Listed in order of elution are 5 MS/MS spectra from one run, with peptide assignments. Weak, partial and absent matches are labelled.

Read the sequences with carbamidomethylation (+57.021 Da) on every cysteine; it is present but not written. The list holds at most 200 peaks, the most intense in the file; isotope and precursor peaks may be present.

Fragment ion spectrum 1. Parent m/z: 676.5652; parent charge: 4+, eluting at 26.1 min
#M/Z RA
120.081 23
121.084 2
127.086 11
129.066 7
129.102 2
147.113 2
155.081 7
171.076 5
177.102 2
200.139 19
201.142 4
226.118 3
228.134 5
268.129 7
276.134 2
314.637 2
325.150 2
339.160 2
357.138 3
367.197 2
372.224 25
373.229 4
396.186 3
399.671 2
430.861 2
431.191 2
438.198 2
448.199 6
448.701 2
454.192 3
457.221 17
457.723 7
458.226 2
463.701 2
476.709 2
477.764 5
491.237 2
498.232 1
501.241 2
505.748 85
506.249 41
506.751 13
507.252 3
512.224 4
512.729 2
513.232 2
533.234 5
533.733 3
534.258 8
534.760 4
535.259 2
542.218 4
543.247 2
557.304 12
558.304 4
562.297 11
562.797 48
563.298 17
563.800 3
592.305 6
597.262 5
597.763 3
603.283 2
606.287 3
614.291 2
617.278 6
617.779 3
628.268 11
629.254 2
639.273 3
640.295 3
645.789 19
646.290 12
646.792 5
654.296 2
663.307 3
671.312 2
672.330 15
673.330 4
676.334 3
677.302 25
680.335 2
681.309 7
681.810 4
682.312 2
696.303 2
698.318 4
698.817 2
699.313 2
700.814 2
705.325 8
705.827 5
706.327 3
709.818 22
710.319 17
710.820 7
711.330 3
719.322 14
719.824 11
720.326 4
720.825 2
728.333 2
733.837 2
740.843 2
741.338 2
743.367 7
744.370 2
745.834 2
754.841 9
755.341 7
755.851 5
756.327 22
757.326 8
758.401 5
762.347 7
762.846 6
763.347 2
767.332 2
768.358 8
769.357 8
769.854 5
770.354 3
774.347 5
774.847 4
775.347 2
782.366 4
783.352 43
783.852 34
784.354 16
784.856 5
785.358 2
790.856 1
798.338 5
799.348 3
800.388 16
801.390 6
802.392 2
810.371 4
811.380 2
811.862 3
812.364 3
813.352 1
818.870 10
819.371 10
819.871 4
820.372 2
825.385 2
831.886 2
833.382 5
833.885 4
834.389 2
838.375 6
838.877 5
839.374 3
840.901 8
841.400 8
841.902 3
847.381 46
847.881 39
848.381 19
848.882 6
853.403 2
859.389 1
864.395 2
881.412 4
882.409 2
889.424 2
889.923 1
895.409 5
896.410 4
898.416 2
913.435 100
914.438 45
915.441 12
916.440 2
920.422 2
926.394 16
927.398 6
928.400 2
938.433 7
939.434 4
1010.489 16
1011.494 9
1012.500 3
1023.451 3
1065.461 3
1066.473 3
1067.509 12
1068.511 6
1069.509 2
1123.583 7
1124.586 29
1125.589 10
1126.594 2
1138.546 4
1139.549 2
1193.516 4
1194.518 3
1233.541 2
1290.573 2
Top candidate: unknown
Precursor neutral mass: 2702.232 Da

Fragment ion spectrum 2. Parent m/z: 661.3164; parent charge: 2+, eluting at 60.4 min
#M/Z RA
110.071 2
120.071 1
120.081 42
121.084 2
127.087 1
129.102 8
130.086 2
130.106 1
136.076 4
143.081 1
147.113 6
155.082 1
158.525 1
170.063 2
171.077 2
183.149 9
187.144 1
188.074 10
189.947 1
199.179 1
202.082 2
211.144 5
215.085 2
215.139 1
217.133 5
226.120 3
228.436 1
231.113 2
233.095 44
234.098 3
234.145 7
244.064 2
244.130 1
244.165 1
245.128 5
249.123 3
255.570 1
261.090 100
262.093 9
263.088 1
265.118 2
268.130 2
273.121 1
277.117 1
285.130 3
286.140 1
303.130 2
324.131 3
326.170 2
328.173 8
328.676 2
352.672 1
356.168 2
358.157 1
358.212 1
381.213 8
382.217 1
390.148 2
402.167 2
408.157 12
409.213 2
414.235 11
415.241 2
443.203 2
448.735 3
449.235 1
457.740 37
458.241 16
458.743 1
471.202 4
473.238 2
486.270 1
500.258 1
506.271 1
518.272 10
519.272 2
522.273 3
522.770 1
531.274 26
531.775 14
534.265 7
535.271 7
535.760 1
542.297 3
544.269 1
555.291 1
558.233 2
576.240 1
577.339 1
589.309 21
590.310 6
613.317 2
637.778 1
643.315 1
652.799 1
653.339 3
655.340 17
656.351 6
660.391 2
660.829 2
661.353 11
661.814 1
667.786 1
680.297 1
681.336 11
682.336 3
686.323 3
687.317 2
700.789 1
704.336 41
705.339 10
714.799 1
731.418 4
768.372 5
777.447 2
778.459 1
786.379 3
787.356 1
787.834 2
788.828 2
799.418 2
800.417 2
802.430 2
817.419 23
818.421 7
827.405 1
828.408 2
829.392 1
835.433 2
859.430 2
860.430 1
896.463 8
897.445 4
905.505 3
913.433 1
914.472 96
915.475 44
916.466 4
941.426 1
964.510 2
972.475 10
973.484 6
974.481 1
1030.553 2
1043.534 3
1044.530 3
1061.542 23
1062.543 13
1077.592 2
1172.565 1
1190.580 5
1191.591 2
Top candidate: none found
Precursor neutral mass: 1320.618 Da

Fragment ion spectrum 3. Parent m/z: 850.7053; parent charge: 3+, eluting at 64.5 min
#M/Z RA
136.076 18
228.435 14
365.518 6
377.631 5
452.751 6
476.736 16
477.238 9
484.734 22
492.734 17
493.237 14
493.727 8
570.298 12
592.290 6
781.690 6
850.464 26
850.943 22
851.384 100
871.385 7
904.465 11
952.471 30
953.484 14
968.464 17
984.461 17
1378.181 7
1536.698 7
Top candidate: none found
Precursor neutral mass: 2549.094 Da

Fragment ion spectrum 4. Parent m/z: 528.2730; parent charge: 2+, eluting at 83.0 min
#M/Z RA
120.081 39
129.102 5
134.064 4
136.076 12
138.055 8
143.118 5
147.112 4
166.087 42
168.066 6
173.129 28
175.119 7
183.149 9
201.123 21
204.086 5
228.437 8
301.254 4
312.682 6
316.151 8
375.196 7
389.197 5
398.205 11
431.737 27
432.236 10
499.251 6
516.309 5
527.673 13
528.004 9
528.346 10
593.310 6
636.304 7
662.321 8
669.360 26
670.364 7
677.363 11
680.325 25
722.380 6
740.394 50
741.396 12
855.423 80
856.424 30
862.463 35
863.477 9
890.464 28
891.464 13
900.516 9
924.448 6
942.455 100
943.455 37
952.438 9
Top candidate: none found
Precursor neutral mass: 1054.531 Da

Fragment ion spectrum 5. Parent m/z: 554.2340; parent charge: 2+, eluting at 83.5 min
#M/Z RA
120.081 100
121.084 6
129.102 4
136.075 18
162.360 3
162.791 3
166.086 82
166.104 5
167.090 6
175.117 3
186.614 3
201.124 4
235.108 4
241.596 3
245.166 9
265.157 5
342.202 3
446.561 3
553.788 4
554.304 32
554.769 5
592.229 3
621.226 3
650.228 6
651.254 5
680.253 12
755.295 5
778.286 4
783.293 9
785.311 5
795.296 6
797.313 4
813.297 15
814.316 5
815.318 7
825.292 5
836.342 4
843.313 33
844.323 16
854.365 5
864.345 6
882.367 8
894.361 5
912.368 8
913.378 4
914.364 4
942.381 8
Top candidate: unknown
Precursor neutral mass: 1106.453 Da

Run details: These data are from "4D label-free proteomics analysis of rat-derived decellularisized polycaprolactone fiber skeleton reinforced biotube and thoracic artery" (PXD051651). Organism of origin: Rattus norvegicus. Sample conditions: material: decellularized polycaprolactone fiber reinforced biotube. Proteins were subjected to digestion with trypsin. Mass spectrometer Orbitrap Fusion, fragmentation HCD.